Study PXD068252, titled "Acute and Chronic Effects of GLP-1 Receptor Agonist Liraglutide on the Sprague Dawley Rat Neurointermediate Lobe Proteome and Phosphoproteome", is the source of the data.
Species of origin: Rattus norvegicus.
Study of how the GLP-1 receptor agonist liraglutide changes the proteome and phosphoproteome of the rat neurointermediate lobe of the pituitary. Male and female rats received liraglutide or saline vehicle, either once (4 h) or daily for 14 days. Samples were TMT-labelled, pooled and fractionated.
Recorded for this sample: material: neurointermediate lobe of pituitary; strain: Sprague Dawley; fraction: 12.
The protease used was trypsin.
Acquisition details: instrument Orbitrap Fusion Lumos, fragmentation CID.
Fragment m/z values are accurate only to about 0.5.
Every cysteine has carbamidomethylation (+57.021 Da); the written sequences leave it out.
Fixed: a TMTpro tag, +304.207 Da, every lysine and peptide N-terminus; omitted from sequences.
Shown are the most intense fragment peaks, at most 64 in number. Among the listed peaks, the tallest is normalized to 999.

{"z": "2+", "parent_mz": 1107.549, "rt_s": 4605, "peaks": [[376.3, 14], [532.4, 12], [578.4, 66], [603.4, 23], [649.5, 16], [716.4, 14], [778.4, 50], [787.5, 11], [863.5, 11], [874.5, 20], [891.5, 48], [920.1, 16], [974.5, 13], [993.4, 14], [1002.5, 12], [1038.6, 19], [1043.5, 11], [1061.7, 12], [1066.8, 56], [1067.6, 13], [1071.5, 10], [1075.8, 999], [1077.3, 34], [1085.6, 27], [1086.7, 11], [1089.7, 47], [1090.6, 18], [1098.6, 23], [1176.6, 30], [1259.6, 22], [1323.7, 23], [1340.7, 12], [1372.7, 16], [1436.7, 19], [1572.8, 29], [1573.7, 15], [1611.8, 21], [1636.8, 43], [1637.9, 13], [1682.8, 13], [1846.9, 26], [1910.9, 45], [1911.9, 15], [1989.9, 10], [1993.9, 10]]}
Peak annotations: 532.4 -> y4, 603.4 -> y5, 787.5 -> y7, 1089.7 -> y10, 1176.6 -> y11, 1636.8 -> y15, 376.3 -> b1, 578.4 -> b3, 778.4 -> b5, 891.5 -> b6, 1340.7 -> b10, 1611.8 -> b13, 1910.9 -> b16, 1098.6 -> precursor-H2O²⁺, 1090.6 -> y10+i, 1637.9 -> y15+i, 1911.9 -> b16+i
Proposed peptide: ASDAEIM[Oxidation]SSQSALALDER - almost certain, 99%
Modified residues: oxidation on M7; Monoisotopic mass: 2213.0806 Da; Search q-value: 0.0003; Protein match: Microtubule-associated protein 1B (Map1b, P15205); Residues: 1470-1487; Protein's organism: Rattus norvegicus